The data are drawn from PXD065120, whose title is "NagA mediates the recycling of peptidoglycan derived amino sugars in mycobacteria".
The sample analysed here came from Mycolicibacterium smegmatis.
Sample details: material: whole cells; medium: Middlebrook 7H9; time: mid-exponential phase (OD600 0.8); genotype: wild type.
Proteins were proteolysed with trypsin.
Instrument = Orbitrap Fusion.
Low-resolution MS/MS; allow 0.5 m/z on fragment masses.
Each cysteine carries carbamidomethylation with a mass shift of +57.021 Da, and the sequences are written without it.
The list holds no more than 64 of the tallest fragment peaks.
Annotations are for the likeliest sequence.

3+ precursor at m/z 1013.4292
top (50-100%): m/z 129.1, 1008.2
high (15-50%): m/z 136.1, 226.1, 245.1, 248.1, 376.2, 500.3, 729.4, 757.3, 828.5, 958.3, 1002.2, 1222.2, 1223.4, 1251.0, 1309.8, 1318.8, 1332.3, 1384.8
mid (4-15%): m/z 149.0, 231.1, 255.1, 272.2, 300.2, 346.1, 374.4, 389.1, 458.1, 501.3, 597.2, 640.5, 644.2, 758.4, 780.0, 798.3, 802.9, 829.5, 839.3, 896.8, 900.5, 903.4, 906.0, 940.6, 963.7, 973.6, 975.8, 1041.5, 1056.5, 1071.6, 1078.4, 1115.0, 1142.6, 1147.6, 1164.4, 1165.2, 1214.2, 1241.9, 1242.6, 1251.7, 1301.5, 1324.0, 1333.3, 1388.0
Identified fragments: y2 (248.1); y3 (376.2); y9 (1041.5); y10 (1142.6); y11++ (640.5); b2 (272.2); b4 (500.3); b6 (644.2); b7 (757.3); b10 (1071.6); b12 (1301.5); b19++ (1056.5); b21++ (1164.4); b22++ (1222.2); b24++ (1332.3); y2-NH3 (231.1); b2-NH3 (255.1); a7 (729.4); immonium Y (136.1); b4 iso1 (501.3); b7 iso1 (758.4)
Proposed sequence: DRIDSGLAQDDDELSEHTNDTDGYKND, 0.99
Formula: C121H184N36O56 | Theoretical neutral mass: 3037.2657 Da | Precursor mass error: +0.0 ppm | Intensity explained: 31% | Cleavages seen: 14 of 26 | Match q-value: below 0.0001 | Organism: Mycolicibacterium smegmatis | Measured neutral mass: 3037.266 Da